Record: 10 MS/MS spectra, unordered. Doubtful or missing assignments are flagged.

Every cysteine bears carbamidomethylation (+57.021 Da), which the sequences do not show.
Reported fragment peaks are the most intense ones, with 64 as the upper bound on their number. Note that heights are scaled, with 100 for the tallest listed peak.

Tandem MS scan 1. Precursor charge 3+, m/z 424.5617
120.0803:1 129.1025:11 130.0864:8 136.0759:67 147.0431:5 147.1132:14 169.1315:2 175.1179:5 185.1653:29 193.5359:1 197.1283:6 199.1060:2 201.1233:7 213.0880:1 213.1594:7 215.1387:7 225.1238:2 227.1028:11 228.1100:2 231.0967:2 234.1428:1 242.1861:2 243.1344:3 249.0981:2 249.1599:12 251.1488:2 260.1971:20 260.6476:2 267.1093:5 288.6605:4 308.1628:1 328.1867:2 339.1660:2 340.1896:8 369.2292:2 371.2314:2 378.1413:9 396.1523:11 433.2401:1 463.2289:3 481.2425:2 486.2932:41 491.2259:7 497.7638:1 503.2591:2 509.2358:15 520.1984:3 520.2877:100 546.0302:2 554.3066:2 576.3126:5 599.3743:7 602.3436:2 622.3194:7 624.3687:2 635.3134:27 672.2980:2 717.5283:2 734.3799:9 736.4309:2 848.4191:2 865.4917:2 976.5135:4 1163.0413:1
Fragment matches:
y1: 147.1132
y2: 260.1971
y4: 486.2932
y5: 599.3743
y6: 736.4309
y7++: 433.2401
y8++: 497.7638
y9++: 554.3066
b5: 672.2980
y1-H2O: 129.1025
y1-NH3: 130.0864
y2-H2O: 242.1861
y3-H2O: 371.2314
y8-H2O: 976.5135
a2: 249.1599
int(IPE): 340.1896
int(EEH-H2O): 378.1413
int(EEH): 396.1523
int(LEEH): 509.2358
imm. Y: 136.0759
Best hit: YLEEHIPELK as its M+1 isotope 99%
Theoretical neutral mass: 1269.6605 Da
Matched intensity: 45%

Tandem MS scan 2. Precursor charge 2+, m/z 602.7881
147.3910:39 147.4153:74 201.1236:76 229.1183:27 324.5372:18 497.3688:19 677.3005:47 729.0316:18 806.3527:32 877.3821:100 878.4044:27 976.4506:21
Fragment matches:
y6: 677.3005
y7: 806.3527
y8: 877.3821
y9: 976.4506
b2: 229.1183
a2: 201.1236
Best hit: EVVAETN(deam)GQEK 80%

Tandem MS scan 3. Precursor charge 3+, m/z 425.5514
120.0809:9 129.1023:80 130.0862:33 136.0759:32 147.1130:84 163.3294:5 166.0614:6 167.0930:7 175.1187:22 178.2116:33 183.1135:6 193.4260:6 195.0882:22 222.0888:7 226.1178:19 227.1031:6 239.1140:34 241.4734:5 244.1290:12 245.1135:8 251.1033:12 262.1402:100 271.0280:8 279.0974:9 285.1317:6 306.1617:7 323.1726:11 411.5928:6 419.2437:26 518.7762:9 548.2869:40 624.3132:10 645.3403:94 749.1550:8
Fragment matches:
y1: 175.1187
y2: 306.1617
y3: 419.2437
y4: 548.2869
y5: 645.3403
y5++: 323.1726
b2: 239.1140
imm. F: 120.0809
Best hit: THFDKPEIMR as its M+1 isotope 99%
Theoretical neutral mass: 1272.6285 Da
Matched intensity: 31%

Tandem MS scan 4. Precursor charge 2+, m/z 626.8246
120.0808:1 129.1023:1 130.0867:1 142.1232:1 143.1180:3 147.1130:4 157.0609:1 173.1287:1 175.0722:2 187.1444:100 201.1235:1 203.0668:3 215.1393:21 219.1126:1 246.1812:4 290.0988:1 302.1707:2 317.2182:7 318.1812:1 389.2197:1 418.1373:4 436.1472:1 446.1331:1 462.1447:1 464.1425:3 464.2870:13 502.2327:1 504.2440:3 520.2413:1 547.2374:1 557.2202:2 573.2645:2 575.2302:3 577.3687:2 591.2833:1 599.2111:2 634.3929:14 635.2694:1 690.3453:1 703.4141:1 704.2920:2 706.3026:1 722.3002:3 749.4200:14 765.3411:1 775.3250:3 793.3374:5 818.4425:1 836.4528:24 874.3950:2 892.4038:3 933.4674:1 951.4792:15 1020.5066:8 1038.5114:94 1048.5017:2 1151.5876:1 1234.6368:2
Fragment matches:
y1: 147.1130
y2: 246.1812
y3: 317.2182
y4: 464.2870
y5: 577.3687
y6: 634.3929
y7: 749.4200
y8: 836.4528
y9: 951.4792
y10: 1038.5114
y11: 1151.5876
b2: 215.1393
b3: 302.1707
y1-H2O: 129.1023
y1-NH3: 130.0867
y8-H2O: 818.4425
y9-H2O: 933.4674
y10-H2O: 1020.5066
a2: 187.1444
int(LS-CO): 173.1287
int(SD-CO): 175.0722
int(LS): 201.1235
int(SD): 203.0668
int(FA): 219.1126
int(SDS): 290.0988
int(GIF): 318.1812
int(GIFA): 389.2197
imm. F: 120.0808
Best hit: TLSDSN(deam)GIFAVK 99%
Theoretical neutral mass: 1251.6347 Da
Precursor error: -0.0 ppm
Matched intensity: 86%

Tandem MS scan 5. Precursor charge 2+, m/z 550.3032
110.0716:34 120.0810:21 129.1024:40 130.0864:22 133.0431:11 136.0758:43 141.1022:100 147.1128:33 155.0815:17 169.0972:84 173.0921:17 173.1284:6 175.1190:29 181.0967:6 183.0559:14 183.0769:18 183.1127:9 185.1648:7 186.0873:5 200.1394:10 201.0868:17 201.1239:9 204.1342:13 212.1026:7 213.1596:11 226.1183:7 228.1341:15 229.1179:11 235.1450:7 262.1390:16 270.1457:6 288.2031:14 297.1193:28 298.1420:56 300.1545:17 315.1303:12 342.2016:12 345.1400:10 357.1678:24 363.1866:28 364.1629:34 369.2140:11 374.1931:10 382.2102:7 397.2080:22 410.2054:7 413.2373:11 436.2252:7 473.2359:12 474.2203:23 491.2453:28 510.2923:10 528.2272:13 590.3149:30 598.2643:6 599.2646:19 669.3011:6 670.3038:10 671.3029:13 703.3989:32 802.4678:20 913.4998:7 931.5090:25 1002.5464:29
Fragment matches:
y1: 147.1128
y2: 262.1390
y3: 363.1866
y4: 491.2453
y5: 590.3149
y6: 703.3989
y7: 802.4678
y8: 931.5090
y9: 1002.5464
b2: 169.0972
b3: 298.1420
b4: 397.2080
b5: 510.2923
y1-H2O: 129.1024
y1-NH3: 130.0864
y4-H2O: 473.2359
y4-NH3: 474.2203
y8-H2O: 913.4998
a2: 141.1022
a3: 270.1457
a4: 369.2140
int(AE-CO): 173.0921
int(AE-H2O): 183.0769
int(VL-CO): 185.1648
int(VQ-CO): 200.1394
int(AE): 201.0868
int(EV-CO): 201.1239
int(VL): 213.1596
int(VQ): 228.1341
int(EV): 229.1179
int(AEV): 300.1545
int(EVL): 342.2016
int(QTD): 345.1400
int(AEVL): 413.2373
Best hit: PAEVLVQTDK 99%
Theoretical neutral mass: 1098.5921 Da
Precursor error: -0.2 ppm
Matched intensity: 65%

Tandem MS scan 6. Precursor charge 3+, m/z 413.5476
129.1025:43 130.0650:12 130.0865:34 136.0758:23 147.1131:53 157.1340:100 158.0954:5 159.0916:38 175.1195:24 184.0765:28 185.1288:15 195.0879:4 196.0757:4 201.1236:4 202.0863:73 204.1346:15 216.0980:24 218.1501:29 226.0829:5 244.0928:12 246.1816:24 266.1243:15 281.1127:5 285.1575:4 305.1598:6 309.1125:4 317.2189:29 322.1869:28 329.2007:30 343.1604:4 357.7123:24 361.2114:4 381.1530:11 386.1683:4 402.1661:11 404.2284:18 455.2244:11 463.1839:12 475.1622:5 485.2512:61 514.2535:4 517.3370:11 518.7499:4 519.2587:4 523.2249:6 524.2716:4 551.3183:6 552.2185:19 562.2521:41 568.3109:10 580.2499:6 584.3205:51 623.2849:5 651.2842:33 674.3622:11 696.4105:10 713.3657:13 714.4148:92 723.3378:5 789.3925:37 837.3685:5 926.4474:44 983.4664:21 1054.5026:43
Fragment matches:
y1: 147.1131
y2: 218.1501
y3: 404.2284
y6: 674.3622
y7: 789.3925
y8: 926.4474
y9: 983.4664
y10: 1054.5026
b2: 185.1288
y1-H2O: 129.1025
y1-NH3: 130.0865
y2-NH3: 201.1236
y10-H2O++: 518.7499
a2: 157.1340
int(AGH): 266.1243
int(AGHD): 381.1530
int(DGNV): 386.1683
imm. W: 159.0916
Best hit: AIAGHDGNVWAK 99%
Theoretical neutral mass: 1237.6204 Da
Precursor error: +0.5 ppm
Matched intensity: 39%

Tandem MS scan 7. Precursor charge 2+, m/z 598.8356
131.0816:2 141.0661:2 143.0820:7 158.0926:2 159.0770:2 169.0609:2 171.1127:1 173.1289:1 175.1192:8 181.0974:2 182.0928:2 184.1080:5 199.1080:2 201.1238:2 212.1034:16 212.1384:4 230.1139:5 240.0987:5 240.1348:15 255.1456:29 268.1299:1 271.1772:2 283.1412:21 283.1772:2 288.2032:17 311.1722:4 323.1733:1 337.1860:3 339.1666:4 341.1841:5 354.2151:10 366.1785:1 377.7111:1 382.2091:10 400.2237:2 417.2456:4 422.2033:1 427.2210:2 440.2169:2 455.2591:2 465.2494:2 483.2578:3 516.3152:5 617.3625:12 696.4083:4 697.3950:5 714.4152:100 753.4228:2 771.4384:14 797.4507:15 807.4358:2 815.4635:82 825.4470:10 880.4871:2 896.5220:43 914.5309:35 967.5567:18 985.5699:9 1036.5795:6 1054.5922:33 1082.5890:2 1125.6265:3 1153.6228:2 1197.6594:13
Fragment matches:
y1: 175.1192
y2: 288.2032
y3: 417.2456
y4: 516.3152
y5: 617.3625
y6: 714.4152
y7: 797.4507
y8: 896.5220
y9: 967.5567
y10: 1054.5922
y11: 1125.6265
b2: 143.0820
b3: 230.1139
b5: 400.2237
b6: 483.2578
y1-NH3: 158.0926
y2-NH3: 271.1772
y6-H2O: 696.4083
y6-NH3: 697.3950
y10-H2O: 1036.5795
b3-H2O: 212.1034
b4-H2O: 283.1412
b5-H2O: 382.2091
b6-H2O: 465.2494
a6: 455.2591
int(AS-CO): 131.0816
int(AS-H2O): 141.0661
int(AS): 159.0770
int(AV): 171.1127
int(TV-CO): 173.1289
int(T(-h2o)P): 181.0974
int(PT): 199.1080
int(TV): 201.1238
int(SAVT(-h2o)): 341.1841
int(PTVE): 427.2210
Best hit: AASAVT(-h2o)PTVELR 35%; AAS(-h2o)AVTPTVELR 15%
Localization is not certain.

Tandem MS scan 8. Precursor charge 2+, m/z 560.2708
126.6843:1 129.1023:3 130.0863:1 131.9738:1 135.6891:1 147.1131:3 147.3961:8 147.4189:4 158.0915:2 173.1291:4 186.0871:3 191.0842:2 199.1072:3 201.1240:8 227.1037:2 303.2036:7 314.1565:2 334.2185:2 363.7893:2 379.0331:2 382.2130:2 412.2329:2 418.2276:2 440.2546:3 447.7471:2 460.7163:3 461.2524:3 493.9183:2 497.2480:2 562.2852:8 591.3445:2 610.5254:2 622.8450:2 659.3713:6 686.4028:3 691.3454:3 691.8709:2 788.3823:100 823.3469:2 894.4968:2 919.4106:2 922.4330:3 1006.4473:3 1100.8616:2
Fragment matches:
y1: 147.1131
y3: 303.2036
y4: 418.2276
y6: 562.2852
y8: 788.3823
y9: 919.4106
y10: 1006.4473
b2: 201.1240
y1-H2O: 129.1023
y1-NH3: 130.0863
b3-H2O: 314.1565
a2: 173.1291
int(PE-CO): 199.1072
int(PE): 227.1037
Best hit: LSMPESGN(deam)GVK 99%
Theoretical neutral mass: 1118.5278 Da
Precursor error: -0.6 ppm
Matched intensity: 66%

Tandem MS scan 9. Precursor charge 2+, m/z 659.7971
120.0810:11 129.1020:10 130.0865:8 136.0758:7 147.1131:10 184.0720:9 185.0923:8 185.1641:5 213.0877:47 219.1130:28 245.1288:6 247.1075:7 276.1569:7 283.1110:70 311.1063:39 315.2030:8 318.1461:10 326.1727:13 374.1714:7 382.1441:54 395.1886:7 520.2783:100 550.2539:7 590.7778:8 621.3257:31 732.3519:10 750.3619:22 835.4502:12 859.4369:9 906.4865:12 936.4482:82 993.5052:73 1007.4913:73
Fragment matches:
y1: 147.1131
y2: 276.1569
y4: 520.2783
y5: 621.3257
y6: 750.3619
y7: 936.4482
y8: 1007.4913
b2: 311.1063
b3: 382.1441
y1-H2O: 129.1020
y1-NH3: 130.0865
y6-H2O: 732.3519
b2-CH4SO: 247.1075
b3-CH4SO: 318.1461
a2: 283.1110
int(PF): 245.1288
int(PFE): 374.1714
imm. F: 120.0810
imm. Y: 136.0758
Best hit: M(ox)YAWETPFEK as its M+1 isotope 99%
Theoretical neutral mass: 1316.5747 Da
Matched intensity: 70%

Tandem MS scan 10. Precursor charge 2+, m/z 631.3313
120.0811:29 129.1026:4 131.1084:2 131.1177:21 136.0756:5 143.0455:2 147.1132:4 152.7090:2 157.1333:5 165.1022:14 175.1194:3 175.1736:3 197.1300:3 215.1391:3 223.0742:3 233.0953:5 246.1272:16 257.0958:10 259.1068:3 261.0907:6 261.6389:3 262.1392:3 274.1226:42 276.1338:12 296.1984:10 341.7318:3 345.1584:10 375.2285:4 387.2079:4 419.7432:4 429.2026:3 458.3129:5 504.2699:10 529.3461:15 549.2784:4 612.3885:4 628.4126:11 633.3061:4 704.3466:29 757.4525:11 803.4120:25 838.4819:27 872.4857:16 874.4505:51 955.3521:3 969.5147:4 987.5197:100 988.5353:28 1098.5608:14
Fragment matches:
y1: 147.1132
y2: 262.1392
y3: 375.2285
y4: 504.2699
y5: 633.3061
y6: 704.3466
y7: 803.4120
y8: 874.4505
y9: 987.5197
b2: 274.1226
b3: 387.2079
y1-H2O: 129.1026
y9-H2O: 969.5147
a2: 246.1272
int(CLA): 345.1584
Best hit: LCLAVAEELDK as its M+1 isotope 99%
Theoretical neutral mass: 1259.6431 Da
Matched intensity: 52%

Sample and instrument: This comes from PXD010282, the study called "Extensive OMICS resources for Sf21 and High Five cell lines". Organisms in this study: Spodoptera frugiperda and Trichoplusia ni. Digestion protease: trypsin. Where isotope peaks gave a fragment's charge, it was converted to its singly charged m/z.